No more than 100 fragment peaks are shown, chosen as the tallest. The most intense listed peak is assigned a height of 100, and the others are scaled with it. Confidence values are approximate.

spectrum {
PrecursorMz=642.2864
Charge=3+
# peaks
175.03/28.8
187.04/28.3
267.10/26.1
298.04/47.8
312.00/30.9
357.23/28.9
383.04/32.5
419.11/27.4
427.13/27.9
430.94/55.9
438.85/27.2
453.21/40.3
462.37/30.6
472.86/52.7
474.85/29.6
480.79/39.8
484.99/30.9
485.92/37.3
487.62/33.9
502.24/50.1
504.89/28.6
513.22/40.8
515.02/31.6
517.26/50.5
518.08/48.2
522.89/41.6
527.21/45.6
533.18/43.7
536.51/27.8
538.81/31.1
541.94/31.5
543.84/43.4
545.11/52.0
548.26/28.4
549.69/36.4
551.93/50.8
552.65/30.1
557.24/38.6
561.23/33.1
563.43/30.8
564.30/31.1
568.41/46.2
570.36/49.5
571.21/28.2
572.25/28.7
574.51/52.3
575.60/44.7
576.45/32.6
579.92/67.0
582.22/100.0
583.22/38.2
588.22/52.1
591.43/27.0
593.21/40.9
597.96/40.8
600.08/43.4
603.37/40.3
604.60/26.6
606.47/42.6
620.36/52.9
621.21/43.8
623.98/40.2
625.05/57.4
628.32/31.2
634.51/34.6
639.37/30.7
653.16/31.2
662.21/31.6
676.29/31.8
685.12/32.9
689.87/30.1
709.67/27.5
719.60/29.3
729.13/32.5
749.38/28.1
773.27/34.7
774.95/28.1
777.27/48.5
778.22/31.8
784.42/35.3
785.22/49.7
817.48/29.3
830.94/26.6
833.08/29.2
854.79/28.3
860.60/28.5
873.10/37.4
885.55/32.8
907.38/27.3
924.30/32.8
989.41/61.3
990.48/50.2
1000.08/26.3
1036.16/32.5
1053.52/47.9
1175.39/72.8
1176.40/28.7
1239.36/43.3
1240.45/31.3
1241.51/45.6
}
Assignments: 175.03 [y1], 533.18 [y4], 267.10 [y4++], 662.21 [y5], 777.27 [y6], 924.30 [y7], 1053.52 [y8], 527.21 [y8++], 620.36 [y10++], 685.12 [y11++], 785.22 [y13++], 357.23 [b3], 557.24 [b5], 907.38 [y7-NH3], 427.13 [b4-NH3]
Peptide call: VQESLEGEEM(ox)DEETKR
Conf.: 0.99
Chemical formula: C76H125N21O35S
Calculated monoisotopic mass: 1923.8368 Da
Precursor error: +0.3 ppm
Bonds covered: 9 of 15
Stretches of unproven order: V1-E3, S4-L5, G7-E8, E13-K15

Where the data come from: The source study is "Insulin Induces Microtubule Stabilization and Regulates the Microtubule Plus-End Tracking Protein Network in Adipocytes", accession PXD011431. Species in the dataset: Rattus norvegicus and Mus musculus. The study asks how insulin regulates microtubules and the plus-end tracking protein network, centred on CLASP2 and G2L1, in 3T3-L1 adipocytes. Targeted phosphoproteomics of immunoprecipitated proteins in insulin-treated versus untreated cells, and G2L1 interactome studies, were done by gel-based LC-MS. Immunoprecipitation, SDS-PAGE with Coomassie stain; interactome lanes cut into seven slices or single protein bands excised; in-gel trypsin digestion, C18 desalting; LC-MS/MS on Orbitrap Elite and Orbitrap Fusion Lumos. Fragment m/z values are accurate only to about 0.5.